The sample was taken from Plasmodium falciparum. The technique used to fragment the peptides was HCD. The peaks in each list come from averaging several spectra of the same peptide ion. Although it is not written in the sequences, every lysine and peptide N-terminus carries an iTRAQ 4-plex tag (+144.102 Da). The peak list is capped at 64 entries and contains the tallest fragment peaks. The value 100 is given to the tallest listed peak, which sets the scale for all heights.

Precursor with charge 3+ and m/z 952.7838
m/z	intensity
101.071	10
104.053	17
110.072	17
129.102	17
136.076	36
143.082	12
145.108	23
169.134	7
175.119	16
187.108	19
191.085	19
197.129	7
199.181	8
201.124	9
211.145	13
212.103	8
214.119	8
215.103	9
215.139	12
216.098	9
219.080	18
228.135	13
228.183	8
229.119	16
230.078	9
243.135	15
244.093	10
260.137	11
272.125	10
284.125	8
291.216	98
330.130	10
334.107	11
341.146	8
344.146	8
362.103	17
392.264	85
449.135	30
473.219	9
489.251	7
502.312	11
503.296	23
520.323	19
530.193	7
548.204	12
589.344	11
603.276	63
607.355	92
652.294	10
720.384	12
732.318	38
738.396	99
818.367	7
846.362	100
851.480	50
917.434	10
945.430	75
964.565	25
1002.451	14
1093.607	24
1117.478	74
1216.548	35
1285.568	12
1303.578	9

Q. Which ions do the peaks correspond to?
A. 291.216 [y1 +K], 392.264 [y2 +T], 520.323 [y3 +Q], 607.355 [y4 +S], 738.396 [y5 +M], 851.480 [y6 +I], 964.565 [y7 +L], 1093.607 [y8 +E], 260.137 [b1 +D], 603.276 [b4 +LDD], 732.318 [b5 +E], 846.362 [b6 +N], 945.430 [b7 +V], 1002.451 [b8 +G], 1117.478 [b9 +D], 1216.548 [b10 +V], 1303.578 [b11 +S], 502.312 [y3-H2O], 503.296 [y3-NH3], 589.344 [y4-H2O], 720.384 [y5-H2O], 1285.568 [b11-H2O], 818.367 [a6], 917.434 [a7], 187.108 [int. VS], 191.085 [int. SM-CO], 201.124 [int. LD-CO], 214.119 [int. NV], 215.103 [int. DV], 215.139 [int. EL-CO], 216.098 [int. SQ], 219.080 [int. SM], 229.119 [int. LD], 243.135 [int. EL], 244.093 [int. EN], 272.125 [int. VGD], 330.130 [int. DDV], 334.107 [int. SMD], 344.146 [int. LDD], 362.103 [int. MDD], 449.135 [int. SMDD], 101.071 [immonium Q], 104.053 [immonium M], 145.108 [intact tag]

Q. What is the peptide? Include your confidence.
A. DLDDENVGDVSMDDVELIMSQTK
How sure: almost certain
Other candidates: n/a

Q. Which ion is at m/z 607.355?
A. The ion y4 accounts for m/z 607.355: the last 4 residues (SQTK), charge 1+.

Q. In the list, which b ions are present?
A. b1, b4, b5, b6, b7, b8, b9, b10 and b11.

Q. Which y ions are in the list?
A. y1, y2, y3, y4, y5, y6, y7 and y8.